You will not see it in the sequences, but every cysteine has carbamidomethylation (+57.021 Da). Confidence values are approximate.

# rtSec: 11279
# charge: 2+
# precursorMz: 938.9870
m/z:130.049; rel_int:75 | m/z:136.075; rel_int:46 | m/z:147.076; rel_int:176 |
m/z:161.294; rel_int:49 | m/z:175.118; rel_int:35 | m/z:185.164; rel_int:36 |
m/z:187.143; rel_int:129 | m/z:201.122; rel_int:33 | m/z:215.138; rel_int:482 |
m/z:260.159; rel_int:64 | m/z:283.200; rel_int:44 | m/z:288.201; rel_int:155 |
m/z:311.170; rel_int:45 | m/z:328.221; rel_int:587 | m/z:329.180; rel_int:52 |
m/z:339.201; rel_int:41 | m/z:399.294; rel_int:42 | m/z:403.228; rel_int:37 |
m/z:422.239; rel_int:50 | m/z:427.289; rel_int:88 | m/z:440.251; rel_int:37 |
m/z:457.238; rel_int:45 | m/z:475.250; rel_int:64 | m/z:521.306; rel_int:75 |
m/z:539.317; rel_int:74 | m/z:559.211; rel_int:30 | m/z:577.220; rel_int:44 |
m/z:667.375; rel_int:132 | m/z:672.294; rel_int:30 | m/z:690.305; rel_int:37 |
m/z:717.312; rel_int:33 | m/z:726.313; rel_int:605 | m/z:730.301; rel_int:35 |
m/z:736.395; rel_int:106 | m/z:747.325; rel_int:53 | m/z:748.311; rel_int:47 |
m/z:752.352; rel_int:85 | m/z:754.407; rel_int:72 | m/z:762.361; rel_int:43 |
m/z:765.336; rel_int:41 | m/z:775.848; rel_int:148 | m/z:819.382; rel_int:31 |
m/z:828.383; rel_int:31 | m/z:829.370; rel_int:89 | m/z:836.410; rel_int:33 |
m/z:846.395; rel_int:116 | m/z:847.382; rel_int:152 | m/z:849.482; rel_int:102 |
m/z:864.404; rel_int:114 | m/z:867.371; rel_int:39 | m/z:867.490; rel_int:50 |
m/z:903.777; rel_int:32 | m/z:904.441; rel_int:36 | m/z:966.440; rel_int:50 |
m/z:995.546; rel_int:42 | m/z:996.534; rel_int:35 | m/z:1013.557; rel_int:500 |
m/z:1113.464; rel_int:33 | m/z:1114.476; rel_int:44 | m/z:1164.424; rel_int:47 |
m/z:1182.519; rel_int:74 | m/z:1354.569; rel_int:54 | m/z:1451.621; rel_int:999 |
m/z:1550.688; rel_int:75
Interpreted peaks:
- y1-17, 130.05
- imm(Y), 136.08
- y1, 147.08
- y2, 260.16
- y3-18, 329.18
- internal-PIGA, 339.20
- internal-PIGAT, 440.25
- y4-18, 457.24
- y4, 475.25
- internal-PIGATV, 539.32
- b5-18, 577.22
- b6-18, 690.31
- b7-18, 747.33
- b7-17, 748.31
- b7, 765.34
- a8, 836.41
- b8-18, 846.40
- b8-17, 847.38
- b8, 864.40
- y10-18, 995.55
- y10-17, 996.53
- y10, 1013.56
Assignment: ETYNSLGVPIGATVQSIQ
ID confidence: 90%
PTMs: none
Formula: C82H133N21O29
Calculated mass: 1875.9578 Da
Precursor mass error: +0.9 ppm
Bond coverage: 5 of 17
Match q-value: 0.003
Termini: one end was not made by the enzyme
Order taken from the database: E1-G7, P9-V14, Q15-S16

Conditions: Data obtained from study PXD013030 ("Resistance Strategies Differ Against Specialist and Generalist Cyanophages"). Conditions of this sample: organism: Synechococcus; treatment: cyanophage infection. Proteins were subjected to digestion with trypsin. Measured on Q Exactive (HCD).